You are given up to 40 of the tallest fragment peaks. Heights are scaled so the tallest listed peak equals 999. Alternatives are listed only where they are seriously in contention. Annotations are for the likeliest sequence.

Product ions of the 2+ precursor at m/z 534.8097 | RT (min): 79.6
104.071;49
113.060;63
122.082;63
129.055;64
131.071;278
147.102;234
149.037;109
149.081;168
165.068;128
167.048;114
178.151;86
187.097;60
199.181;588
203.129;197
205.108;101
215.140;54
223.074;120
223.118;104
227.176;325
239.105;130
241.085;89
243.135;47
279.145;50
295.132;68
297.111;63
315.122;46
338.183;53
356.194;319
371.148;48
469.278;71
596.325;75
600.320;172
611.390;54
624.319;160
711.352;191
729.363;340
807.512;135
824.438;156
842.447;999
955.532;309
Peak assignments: 356.194 -> y3 +HSI, 469.278 -> y4 +I, 600.320 -> y5 +M, 729.363 -> y6 +E, 842.447 -> y7 +L, 955.532 -> y8 +L, 227.176 -> b2 +IL, 338.183 -> y3-H2O, 711.352 -> y6-H2O, 824.438 -> y7-H2O, 199.181 -> a2, 215.140 -> int LE-CO, 243.135 -> int LE
Ranked matches:
- ILLEMIHSI | near certain, 99%
Calculated mass: 1067.6049 Da
Mass error: -0.1 ppm
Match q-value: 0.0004
Source protein: BAG family molecular chaperone regulator 2 (BAG2, O95816)
Location: 55-63
Observed mass: 1067.605 Da
Order not fixed by the main ion series: H7-I9

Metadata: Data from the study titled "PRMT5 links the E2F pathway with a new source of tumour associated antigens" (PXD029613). Species: Homo sapiens. Digestion: none; peptides measured without protease treatment. Spectra from Orbitrap Fusion Lumos.